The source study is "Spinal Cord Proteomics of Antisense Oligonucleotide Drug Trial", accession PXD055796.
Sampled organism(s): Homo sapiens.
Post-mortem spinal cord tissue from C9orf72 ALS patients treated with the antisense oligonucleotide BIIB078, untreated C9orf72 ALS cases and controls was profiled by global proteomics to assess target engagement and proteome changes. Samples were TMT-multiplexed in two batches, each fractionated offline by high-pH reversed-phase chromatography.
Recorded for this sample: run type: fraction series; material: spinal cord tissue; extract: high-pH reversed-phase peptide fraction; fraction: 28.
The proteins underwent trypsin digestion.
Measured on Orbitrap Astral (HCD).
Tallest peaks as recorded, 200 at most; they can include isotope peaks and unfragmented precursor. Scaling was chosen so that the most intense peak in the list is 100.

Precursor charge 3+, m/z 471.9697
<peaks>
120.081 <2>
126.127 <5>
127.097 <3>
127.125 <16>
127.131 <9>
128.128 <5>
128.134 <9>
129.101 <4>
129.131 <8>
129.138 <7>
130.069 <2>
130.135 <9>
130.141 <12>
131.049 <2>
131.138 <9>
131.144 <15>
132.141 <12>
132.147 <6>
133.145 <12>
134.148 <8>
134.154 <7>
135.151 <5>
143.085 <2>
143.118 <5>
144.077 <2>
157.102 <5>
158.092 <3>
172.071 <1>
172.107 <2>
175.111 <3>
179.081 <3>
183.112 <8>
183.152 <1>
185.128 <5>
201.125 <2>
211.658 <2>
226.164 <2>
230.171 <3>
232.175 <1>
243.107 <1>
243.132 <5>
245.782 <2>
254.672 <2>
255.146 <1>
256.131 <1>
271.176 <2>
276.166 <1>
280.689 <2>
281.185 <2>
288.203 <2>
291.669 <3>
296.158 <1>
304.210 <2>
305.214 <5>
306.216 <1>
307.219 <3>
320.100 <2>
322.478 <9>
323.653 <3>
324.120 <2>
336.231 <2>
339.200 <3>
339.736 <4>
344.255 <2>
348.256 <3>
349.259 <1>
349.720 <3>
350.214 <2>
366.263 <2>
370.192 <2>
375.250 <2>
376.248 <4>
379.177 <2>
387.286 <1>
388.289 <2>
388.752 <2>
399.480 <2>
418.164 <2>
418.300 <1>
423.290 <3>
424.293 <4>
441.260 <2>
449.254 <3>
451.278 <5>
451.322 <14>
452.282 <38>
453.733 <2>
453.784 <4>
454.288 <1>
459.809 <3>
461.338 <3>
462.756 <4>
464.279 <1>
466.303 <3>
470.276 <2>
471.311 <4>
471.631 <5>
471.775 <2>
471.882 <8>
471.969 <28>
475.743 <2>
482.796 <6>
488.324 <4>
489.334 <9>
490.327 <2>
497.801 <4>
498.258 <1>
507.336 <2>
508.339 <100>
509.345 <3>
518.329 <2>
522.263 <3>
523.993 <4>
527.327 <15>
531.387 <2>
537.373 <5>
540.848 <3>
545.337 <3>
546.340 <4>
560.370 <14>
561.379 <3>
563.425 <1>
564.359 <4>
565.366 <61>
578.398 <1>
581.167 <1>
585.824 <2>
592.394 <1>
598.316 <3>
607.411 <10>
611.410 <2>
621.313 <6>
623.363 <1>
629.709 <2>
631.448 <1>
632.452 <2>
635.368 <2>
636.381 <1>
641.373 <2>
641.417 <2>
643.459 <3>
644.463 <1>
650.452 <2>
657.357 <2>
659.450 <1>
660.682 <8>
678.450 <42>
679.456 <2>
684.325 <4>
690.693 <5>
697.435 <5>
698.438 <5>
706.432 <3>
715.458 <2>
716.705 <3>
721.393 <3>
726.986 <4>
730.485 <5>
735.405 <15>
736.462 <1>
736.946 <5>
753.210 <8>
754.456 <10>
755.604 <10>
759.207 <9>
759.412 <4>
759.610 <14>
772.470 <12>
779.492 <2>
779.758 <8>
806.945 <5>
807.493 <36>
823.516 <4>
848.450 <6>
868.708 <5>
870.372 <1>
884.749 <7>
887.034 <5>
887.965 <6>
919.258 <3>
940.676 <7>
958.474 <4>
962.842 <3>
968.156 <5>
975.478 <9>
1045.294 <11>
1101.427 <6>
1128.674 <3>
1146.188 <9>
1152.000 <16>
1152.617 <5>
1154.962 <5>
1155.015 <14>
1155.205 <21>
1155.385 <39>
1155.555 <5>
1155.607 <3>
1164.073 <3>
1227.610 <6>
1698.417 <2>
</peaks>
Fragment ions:
451.32: y1
226.16: y1++
508.34: y2
254.67: y2++
607.41: y3
304.21: y3++
452.28: b1
565.37: b2
678.45: b3
807.49: b4
490.33: y2-H2O
537.37: a2
650.45: a3
779.49: a4
471.97: precursor+++
120.08: F immonium
305.21: tag ion
126.13: tag reporter
127.13: tag reporter
127.13: tag reporter
128.13: tag reporter
128.13: tag reporter
129.13: tag reporter
129.14: tag reporter
130.14: tag reporter
130.14: tag reporter
131.14: tag reporter
131.14: tag reporter
132.14: tag reporter
132.15: tag reporter
133.15: tag reporter
134.15: tag reporter
134.15: tag reporter
135.15: tag reporter
306.22: tag ion iso1
509.35: y2 iso1
679.46: b3 iso1
Hits:
- (+304.21)-FLLEVGK(+304.21) [0.99]
Modifications: a TMTpro tag on the N-terminus and a TMTpro tag on K7
Formula: C55[13C]14H114N10[15N]4O16
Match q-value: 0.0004
Taxon: Homo sapiens
Observed mass: 1412.887 Da
Order not fixed by the main ion series: none